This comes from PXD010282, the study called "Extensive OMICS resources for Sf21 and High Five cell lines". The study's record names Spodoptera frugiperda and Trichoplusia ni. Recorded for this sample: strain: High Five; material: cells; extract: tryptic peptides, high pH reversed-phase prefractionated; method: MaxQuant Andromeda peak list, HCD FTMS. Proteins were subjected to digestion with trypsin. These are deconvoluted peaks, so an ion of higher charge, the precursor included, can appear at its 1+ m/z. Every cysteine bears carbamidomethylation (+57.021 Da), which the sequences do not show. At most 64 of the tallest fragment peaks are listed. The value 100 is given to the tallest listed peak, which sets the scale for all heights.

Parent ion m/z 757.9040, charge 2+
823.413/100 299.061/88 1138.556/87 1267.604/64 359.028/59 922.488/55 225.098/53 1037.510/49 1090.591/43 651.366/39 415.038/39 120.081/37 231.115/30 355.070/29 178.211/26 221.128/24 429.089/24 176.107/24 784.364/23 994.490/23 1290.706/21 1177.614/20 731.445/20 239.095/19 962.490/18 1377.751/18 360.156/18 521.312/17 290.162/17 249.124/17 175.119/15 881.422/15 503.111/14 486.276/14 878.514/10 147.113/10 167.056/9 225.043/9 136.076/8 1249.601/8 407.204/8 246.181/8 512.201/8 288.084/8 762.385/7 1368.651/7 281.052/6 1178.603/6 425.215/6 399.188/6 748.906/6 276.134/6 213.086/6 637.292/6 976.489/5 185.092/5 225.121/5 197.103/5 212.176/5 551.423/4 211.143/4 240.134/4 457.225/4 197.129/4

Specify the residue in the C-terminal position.
Lysine, symbol K.

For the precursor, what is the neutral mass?
Neutral mass = 2 × (m/z − 1.00728) = 1513.793 Da.

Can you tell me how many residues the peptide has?
Residues: 13.

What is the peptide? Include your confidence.
HSLSPDFPIFQVK - high, 99%

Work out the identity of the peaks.
immonium F (120.08), y1+ (147.11), a2+ (197.10), b2+ (225.10), y2+ (246.18), internal-PDF (360.16), b4-H2O+ (407.20), b4+ (425.22), y4+ (521.31), b6+ (637.29), y6+ (731.45), precursor-H2O++ (748.91), b7+ (784.36), y7+ (878.51), b8+ (881.42), b9-H2O+ (976.49), b9+ (994.49), y9+ (1090.59), y10+ (1177.61), y11+ (1290.71), y12+ (1377.75)

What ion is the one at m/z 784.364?
You are looking at b7+ at m/z 784.364, which corresponds to the first 7 residues (HSLSPDF), charge 1+.

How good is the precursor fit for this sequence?
That is an error of +0.4 ppm, since the calculated m/z is 757.9037.